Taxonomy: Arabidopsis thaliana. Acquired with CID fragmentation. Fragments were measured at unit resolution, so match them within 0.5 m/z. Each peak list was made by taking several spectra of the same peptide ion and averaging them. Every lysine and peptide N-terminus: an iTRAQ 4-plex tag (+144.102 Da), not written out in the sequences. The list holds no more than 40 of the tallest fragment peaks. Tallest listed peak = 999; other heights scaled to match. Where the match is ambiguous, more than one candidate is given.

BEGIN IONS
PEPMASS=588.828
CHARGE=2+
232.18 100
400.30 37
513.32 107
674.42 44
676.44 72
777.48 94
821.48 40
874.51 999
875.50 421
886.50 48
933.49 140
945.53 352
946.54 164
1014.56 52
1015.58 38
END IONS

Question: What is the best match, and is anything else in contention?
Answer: SAPIYTQPR 0.99

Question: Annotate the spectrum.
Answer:
b1 232.18
b4 513.32
b5 676.44
y6 or b6 777.48
y7 874.51
y7 isotope 875.50
y8 945.53
y8 isotope 946.54

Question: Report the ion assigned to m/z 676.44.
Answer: m/z 676.44 represents b5, namely the first 5 residues (SAPIY), charge 1+.

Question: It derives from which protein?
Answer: Glucose-1-phosphate adenylyltransferase small subunit, chloroplastic (APS1, P55228), residues 377 to 385.

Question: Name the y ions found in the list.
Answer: y7 and y8.